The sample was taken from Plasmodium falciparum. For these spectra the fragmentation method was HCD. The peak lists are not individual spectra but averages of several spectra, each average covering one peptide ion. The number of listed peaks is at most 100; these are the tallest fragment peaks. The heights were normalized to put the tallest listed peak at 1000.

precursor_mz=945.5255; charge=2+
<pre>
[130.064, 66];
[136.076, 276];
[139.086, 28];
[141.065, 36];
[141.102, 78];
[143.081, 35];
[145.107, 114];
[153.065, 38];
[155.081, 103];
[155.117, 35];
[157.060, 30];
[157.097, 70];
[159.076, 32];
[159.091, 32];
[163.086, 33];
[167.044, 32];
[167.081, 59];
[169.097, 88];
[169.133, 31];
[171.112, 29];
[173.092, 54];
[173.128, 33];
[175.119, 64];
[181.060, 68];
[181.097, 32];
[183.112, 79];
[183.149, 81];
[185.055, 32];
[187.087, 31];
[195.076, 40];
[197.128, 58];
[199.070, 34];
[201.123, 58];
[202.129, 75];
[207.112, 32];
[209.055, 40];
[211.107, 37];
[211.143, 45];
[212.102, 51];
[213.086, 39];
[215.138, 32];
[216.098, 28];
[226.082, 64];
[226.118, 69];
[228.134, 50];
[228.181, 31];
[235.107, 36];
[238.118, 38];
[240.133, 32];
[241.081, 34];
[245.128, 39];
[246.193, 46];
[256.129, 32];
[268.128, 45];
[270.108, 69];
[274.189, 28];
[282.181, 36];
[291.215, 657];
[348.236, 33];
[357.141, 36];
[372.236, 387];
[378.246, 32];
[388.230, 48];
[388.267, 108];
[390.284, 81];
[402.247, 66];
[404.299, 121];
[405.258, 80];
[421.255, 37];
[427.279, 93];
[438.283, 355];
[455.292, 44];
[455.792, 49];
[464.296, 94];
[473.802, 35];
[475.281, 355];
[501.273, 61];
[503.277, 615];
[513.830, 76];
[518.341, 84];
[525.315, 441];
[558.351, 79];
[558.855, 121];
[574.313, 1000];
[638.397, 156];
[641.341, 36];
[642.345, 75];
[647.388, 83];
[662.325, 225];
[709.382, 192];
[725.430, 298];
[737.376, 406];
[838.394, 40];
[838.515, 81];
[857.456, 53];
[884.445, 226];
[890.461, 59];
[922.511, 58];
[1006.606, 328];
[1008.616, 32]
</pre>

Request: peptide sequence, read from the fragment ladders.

Neutral mass 1889.036 Da (precursor m/z 945.5255, 2+).

y series, C-terminal residue first, counted from water plus a proton (19.018):
y1 291.215: +272.197 = K(+144.10)
y2 438.283: +147.068 = F
y3 525.315: +87.032 = S
y4 638.397: +113.082 = L/I
y5 725.430: +87.033 = S
y6 838.515: +113.085 = L/I
y8 1006.606: +168.091 = perhaps A + P (order unknown)
MH+ - last y ion: 883.44 = a gap, not read here

b series (read from the N-terminus; start 1.007, a proton):
b1 202.129: +201.122 = G with the terminal +144.10
b3 372.236: +170.107 = perhaps A + V, or G + L/I (order unknown)
b4 503.277: +131.041 = M
b5 574.313: +71.036 = A
b6 737.376: +163.063 = Y
b7 884.445: +147.069 = F

That gives (+144.10)-G[gap 170.107]MAYF[gap 168.091]LSLSFK(+144.10); these steps do not settle the rest. I and L are not distinguished.

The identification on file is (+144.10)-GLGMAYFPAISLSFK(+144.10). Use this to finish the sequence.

LG weighs 170.106, for the gap of 170.107.
PA weighs 168.090, for the gap of 168.091.
Its calculated mass is 1889.036 Da, and the precursor gives 1889.036.

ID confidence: firm, 99%
Peak labels: 574.31 -> b5, 291.22 -> y1, 503.28 -> b4, 525.32 -> y3, 737.38 -> b6, 372.24 -> b3, 475.28 -> a4, 438.28 -> y2, 1006.61 -> y8, 725.43 -> y5, 136.08 -> imm Y, 884.45 -> b7, 709.38 -> a6, 638.40 -> y4, 145.11 -> intact tag, 169.10 -> internal-PA, 838.52 -> y6, 183.11 -> internal-IS-H2O, 141.10 -> internal-PA-CO, 202.13 -> b1, 201.12 -> internal-IS, 245.13 -> internal-FP, 421.26 -> y2-NH3, 282.18 -> internal-PAI, 235.11 -> internal-AY, 173.13 -> internal-IS-CO, 207.11 -> internal-AY-CO, 171.11 -> internal-LG, 274.19 -> y1-NH3